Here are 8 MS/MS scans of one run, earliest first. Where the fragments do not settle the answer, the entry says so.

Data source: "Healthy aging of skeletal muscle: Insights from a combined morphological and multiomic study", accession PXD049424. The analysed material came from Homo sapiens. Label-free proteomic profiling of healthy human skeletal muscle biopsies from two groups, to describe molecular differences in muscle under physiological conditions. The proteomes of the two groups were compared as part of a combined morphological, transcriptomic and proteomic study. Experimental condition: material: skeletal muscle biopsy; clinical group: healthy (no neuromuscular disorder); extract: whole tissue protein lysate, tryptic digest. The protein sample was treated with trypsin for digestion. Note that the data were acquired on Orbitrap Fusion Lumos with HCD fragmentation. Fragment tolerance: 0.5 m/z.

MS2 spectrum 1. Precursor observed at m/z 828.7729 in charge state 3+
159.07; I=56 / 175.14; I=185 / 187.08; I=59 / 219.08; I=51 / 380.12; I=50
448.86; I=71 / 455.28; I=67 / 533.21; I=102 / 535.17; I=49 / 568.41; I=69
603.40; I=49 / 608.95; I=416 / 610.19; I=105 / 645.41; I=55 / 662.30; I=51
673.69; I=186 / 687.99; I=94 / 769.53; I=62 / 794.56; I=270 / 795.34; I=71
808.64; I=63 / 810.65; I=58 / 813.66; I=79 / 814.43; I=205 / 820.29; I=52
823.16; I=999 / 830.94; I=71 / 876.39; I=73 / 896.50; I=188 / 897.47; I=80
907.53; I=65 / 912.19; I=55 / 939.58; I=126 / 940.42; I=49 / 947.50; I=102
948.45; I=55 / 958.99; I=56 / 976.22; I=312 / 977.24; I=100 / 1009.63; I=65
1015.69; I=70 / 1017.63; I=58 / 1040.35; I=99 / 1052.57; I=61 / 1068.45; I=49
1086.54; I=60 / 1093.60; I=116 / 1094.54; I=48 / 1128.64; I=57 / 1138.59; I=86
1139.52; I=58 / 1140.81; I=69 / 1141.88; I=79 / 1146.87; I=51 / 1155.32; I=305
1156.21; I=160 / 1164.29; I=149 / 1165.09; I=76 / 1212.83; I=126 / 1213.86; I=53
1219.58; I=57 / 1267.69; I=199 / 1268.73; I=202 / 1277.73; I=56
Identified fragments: 175.14 -> y1; 533.21 -> y4; 662.30 -> y5; 876.39 -> y7; 947.50 -> y8; 608.95 -> y10++; 673.69 -> y11++; 794.56 -> y13++; 958.99 -> y16++; 1015.69 -> y17++; 455.28 -> b4; 568.41 -> b5; 1268.73 -> b11; 769.53 -> b13++; 912.19 -> b16++; 976.22 -> b17++; 1040.35 -> b18++; 1155.32 -> b20++; 1086.54 -> y9-NH3; 823.16 -> precursor-H2O+++; 948.45 -> y8 M+1
Matches:
#1 RANLLQ[Deamidated]AEIEELRATLEQTER [35%]
#2 RANLLQAEIEELRATLEQTER picked at isotope +1 [10%]

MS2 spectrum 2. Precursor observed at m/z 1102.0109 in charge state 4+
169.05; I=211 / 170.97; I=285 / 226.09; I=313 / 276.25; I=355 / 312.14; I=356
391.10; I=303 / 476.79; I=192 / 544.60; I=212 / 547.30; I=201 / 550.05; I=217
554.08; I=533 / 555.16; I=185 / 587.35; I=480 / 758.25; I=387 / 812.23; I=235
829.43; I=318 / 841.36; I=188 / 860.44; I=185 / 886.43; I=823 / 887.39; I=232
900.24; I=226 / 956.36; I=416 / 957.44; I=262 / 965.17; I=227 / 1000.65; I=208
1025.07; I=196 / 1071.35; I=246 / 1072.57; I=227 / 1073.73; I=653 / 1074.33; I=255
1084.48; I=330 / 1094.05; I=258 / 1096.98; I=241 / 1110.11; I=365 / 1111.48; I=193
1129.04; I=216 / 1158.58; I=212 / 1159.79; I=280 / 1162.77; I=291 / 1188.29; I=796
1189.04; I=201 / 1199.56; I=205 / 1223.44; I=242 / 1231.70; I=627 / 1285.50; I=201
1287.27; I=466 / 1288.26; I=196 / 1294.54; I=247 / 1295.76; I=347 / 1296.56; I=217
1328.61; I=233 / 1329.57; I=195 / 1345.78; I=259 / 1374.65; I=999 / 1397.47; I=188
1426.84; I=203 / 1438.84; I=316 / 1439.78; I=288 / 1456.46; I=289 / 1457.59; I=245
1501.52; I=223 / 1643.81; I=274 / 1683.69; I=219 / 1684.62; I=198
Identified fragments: 276.25 -> y2; 391.10 -> y3; 554.08 -> y4; 956.36 -> y7; 1071.35 -> y8; 1199.56 -> y9; 1328.61 -> y10; 1456.46 -> y11; 1683.69 -> y13; 1073.73 -> y17++; 1188.29 -> y20++; 1231.70 -> y21++; 1345.78 -> y23++; 1438.84 -> y25++; 170.97 -> b2; 758.25 -> b7; 886.43 -> b8; 1111.48 -> b10; 829.43 -> b16++; 1295.76 -> b26-H2O++ or y22++; 555.16 -> y4 M+1; 887.39 -> b8 M+1; 957.44 -> y7 M+1; 1329.57 -> y10 M+1; 1684.62 -> y13 M+1
Matches:
#1 GLEPVDFQPQAGFAAEGVESGTAFSDINLQEKDWTDYDEK picked at isotope +1 [65%]
#2 GLEPVDFQPQAGFAAEGVESGTAFSDIN[Deamidated]LQEKDWTDYDEK [25%]
#3 GLEPVDFQPQAGFAAEGVESGTAFSDINLQ[Deamidated]EKDWTDYDEK [10%]

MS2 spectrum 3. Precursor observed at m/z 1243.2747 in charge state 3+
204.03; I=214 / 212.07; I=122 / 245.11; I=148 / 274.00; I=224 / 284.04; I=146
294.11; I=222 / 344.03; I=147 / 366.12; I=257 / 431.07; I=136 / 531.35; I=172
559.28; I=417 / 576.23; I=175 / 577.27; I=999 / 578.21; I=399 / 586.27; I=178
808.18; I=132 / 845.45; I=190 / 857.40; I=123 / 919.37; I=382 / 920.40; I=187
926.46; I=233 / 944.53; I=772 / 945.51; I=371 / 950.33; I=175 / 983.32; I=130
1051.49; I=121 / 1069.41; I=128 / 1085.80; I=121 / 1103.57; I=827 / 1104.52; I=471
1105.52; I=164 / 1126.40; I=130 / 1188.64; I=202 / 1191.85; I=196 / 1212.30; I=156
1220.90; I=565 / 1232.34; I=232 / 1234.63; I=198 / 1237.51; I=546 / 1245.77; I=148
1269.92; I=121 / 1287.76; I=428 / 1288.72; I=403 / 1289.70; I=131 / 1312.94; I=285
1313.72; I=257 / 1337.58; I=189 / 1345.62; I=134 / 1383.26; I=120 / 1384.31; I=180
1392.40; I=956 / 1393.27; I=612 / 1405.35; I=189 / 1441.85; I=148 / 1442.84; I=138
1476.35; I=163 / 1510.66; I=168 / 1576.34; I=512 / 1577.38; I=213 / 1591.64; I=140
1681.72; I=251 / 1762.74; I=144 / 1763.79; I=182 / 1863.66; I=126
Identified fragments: 294.11 -> y2; 577.27 -> y4; 919.37 -> y7; 1103.57 -> y9; 1232.34 -> y10; 1345.62 -> y11; 1591.64 -> y13; 1763.79 -> y15; 1220.90 -> y21++; 1392.40 -> y24++; 576.23 -> b5; 845.45 -> b8; 944.53 -> b9; 1188.64 -> b11; 1287.76 -> b12; 983.32 -> b18++; 1069.41 -> b20++; 1126.40 -> b21++; 1191.85 -> b22++; 1312.94 -> b24++; 1405.35 -> b26++; 1510.66 -> b28++; 1576.34 -> b29++; 926.46 -> b9-H2O; 559.28 -> y4-H2O or b5-NH3; 1051.49 -> b29+++ or y28+++; 1237.51 -> precursor-H2O+++; 578.21 -> y4 M+1; 920.40 -> y7 M+1; 945.51 -> b9 M+1; 1104.52 -> y9 M+1; 1288.72 -> b12 M+1
Matches:
#1 KIGYNPATVPFVPISGWHGDN[Deamidated]MLEPSPNMPWFK [60%]
#2 KIGYNPATVPFVPISGWHGDNMLEPSPNMPWFK picked at isotope +1 [5%]

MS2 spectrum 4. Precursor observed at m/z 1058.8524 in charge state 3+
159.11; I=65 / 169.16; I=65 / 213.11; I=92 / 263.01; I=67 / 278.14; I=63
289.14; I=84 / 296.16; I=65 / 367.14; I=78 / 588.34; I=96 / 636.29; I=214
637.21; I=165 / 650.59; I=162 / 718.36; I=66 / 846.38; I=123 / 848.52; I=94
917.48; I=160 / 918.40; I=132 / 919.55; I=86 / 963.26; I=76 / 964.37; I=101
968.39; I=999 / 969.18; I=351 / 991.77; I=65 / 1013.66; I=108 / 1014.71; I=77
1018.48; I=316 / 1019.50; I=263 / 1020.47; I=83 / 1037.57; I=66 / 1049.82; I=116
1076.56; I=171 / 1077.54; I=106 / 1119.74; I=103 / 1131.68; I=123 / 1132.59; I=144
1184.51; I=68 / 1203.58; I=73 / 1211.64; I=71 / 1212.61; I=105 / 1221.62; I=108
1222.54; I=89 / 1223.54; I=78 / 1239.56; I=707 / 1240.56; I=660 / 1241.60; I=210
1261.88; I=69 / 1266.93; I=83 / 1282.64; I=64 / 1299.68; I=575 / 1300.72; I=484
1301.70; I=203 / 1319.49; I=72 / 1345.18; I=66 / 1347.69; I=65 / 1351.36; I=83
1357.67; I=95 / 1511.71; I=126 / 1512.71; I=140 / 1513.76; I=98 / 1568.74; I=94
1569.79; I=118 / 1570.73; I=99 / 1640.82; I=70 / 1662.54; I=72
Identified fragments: 289.14 -> y3; 588.34 -> y5; 846.38 -> y7; 917.48 -> y8; 1018.48 -> y9; 1131.68 -> y10; 1299.68 -> y12; 650.59 -> y12++; 1511.71 -> y14; 1568.74 -> y15; 968.39 -> y19++; 1049.82 -> y20++; 296.16 -> b5++; 848.52 -> b7; 1076.56 -> b9; 1239.56 -> b10; 1184.51 -> y11-H2O; 1282.64 -> y12-NH3; 1221.62 -> b10-H2O; 1211.64 -> a10; 159.11 -> imm(W); 1077.54 -> b9 M+1; 1240.56 -> b10 M+1; 1300.72 -> y12 M+1; 1512.71 -> y14 M+1
Matches:
#1 KSDLFQEDLYPPTAGPDPALTAEEWLGGR picked at isotope +1 [85%]
PTMs: none

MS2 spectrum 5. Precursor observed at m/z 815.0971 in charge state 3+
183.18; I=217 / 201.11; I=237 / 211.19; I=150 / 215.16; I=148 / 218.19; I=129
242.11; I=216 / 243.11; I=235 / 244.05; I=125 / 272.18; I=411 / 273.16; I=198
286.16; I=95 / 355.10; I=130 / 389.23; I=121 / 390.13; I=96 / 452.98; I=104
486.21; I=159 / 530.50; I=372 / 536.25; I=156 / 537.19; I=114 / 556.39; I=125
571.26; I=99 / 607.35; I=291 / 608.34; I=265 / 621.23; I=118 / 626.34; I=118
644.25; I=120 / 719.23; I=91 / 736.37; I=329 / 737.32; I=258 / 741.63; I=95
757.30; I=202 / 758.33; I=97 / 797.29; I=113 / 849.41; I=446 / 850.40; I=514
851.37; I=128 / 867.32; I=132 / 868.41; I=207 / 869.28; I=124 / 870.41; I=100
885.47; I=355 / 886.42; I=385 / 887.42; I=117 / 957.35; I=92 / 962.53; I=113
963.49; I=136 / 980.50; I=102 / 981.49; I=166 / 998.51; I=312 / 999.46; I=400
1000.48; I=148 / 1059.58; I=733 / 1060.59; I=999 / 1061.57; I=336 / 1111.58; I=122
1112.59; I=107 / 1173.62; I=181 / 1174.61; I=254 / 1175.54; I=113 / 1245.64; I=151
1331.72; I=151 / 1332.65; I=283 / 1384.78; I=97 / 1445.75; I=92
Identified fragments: 218.19 -> y2; 389.23 -> y4; 536.25 -> y5; 607.35 -> y6; 736.37 -> y7; 849.41 -> y8; 962.53 -> y9; 1059.58 -> y10; 530.50 -> y10++; 1174.61 -> y11; 1245.64 -> y12; 1332.65 -> y13; 1445.75 -> y14; 242.11 -> b2; 757.30 -> b7; 885.47 -> b8; 998.51 -> b9; 1111.58 -> b10; 1384.78 -> b13; 741.63 -> b14++; 201.11 -> y2-NH3; 867.32 -> b8-H2O; 868.41 -> b8-NH3; 980.50 -> b9-H2O; 981.49 -> b9-NH3; 626.34 -> b12-H2O++; 758.33 -> b7 M+1; 869.28 -> b8-NH3 M+1; 1112.59 -> b10 M+1; 1175.54 -> y11 M+1
Matches:
#1 IQGTLEDQIISAN[Deamidated]PLLEAFGNAK [75%]
#2 IQGTLEDQIISANPLLEAFGN[Deamidated]AK [10%]

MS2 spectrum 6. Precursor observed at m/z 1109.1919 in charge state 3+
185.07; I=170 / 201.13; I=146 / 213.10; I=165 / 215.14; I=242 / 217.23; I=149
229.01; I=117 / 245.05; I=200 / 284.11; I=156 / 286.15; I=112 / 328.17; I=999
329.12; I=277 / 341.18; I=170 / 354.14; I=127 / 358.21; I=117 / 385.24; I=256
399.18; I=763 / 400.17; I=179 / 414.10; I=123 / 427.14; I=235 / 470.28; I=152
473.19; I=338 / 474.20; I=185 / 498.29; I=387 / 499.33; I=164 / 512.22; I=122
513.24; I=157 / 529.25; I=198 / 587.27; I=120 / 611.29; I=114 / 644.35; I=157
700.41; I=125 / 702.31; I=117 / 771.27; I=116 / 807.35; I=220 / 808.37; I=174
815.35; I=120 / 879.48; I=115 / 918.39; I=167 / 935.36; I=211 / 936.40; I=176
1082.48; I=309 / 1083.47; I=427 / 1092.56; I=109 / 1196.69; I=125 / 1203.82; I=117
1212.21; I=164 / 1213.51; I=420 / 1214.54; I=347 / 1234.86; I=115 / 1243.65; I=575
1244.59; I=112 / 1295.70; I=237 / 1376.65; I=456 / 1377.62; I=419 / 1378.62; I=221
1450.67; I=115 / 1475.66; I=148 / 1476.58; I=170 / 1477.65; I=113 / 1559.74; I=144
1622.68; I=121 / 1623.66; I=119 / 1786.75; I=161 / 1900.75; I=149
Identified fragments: 341.18 -> y3; 529.25 -> y5; 644.35 -> y6; 807.35 -> y7; 936.40 -> y8; 1083.47 -> y9; 1214.54 -> y10; 1377.62 -> y11; 1476.58 -> y12; 1623.66 -> y13; 1786.75 -> y14; 1900.75 -> y15; 1243.65 -> y20++; 215.14 -> b2; 328.17 -> b3; 427.14 -> b4; 498.29 -> b5; 611.29 -> b6; 512.22 -> y5-NH3; 918.39 -> y8-H2O; 1295.70 -> b12-NH3; 470.28 -> a5; 499.33 -> b5 M+1; 1378.62 -> y11 M+1; 1477.65 -> y12 M+1
Matches:
#1 VDIVAINDPFIDLNYM[Oxidation]VYMFQ[Deamidated]YDSTHGK [55%]
#2 VDIVAINDPFIDLN[Deamidated]YM[Oxidation]VYMFQYDSTHGK [20%]
#3 VDIVAINDPFIDLNYM[Oxidation]VYMFQYDSTHGK picked at isotope +1 [10%]

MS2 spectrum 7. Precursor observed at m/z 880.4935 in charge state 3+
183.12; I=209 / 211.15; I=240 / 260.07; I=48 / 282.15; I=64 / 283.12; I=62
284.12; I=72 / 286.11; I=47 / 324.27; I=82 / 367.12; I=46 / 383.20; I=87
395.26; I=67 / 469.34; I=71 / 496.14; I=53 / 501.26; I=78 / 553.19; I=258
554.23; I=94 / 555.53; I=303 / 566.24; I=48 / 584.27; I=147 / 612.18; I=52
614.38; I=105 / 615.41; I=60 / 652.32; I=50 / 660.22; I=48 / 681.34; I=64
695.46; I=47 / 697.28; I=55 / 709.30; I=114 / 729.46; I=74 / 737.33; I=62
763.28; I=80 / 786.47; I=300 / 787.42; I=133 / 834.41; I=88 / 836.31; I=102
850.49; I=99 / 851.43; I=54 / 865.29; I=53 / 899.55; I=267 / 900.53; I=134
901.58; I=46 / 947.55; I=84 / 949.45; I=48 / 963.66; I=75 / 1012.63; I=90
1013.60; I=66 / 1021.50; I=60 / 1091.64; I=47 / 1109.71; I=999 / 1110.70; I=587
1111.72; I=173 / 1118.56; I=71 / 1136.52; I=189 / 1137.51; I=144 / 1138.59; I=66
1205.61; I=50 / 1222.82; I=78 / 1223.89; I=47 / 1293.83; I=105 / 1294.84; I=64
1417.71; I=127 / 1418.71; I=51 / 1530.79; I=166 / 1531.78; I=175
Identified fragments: 260.07 -> y2; 501.26 -> y5; 614.38 -> y6; 729.46 -> y7; 786.47 -> y8; 899.55 -> y9; 1012.63 -> y10; 1109.71 -> y11; 555.53 -> y11++; 1222.82 -> y12; 1293.83 -> y13; 584.27 -> b6; 697.28 -> b7; 851.43 -> b9; 1021.50 -> b11; 1136.52 -> b12; 1417.71 -> b15; 709.30 -> b15++; 1530.79 -> b16; 1091.64 -> y11-H2O; 284.12 -> b3-NH3; 566.24 -> b6-H2O; 737.33 -> b8-NH3; 834.41 -> b9-NH3; 1118.56 -> b12-H2O; 787.42 -> y8 M+1; 900.53 -> y9 M+1; 1110.70 -> y11 M+1; 1137.51 -> b12 M+1; 1223.89 -> y12 M+1; 1294.84 -> y13 M+1; 1418.71 -> b15 M+1; 1531.78 -> b16 M+1
Matches:
#1 DGKP[Oxidation]GLP[Oxidation]GPP[Oxidation]GDPIALPLLGDIGALLK [70%]

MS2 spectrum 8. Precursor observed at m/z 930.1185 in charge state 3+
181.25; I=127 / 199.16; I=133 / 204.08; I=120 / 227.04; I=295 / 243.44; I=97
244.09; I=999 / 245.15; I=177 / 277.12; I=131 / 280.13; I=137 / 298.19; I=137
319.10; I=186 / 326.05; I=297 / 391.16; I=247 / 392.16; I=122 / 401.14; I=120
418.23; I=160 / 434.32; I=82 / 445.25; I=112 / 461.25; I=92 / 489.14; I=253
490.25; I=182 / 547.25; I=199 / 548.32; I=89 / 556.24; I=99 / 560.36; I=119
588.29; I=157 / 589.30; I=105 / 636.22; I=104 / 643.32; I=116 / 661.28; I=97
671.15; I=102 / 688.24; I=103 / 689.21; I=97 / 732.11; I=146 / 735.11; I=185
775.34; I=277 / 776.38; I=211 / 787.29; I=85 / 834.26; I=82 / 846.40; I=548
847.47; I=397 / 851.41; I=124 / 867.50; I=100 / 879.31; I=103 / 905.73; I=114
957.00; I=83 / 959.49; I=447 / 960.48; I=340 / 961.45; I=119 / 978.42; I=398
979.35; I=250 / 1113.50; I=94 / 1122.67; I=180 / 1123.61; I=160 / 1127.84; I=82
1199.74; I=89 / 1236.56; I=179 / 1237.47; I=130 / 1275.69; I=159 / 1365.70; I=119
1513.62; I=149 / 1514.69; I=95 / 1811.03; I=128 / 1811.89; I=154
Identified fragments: 204.08 -> y2; 319.10 -> y3; 418.23 -> y4; 547.25 -> y5; 775.34 -> y7; 846.40 -> y8; 959.49 -> y9; 1122.67 -> y10; 1236.56 -> y11; 1365.70 -> y12; 905.73 -> y16++; 244.09 -> b2; 391.16 -> b3; 879.31 -> b7; 978.42 -> b8; 1275.69 -> b11; 401.14 -> y4-NH3; 643.32 -> y6-NH3; 227.04 -> b2-NH3; 851.41 -> a7; 548.32 -> y5 M+1; 960.48 -> y9 M+1; 979.35 -> b8 M+1; 1123.61 -> y10 M+1; 1237.47 -> y11 M+1
Matches:
#1 DQFPEVYVPTVFENYIADIEVDGK picked at isotope +1 [85%]
PTMs: none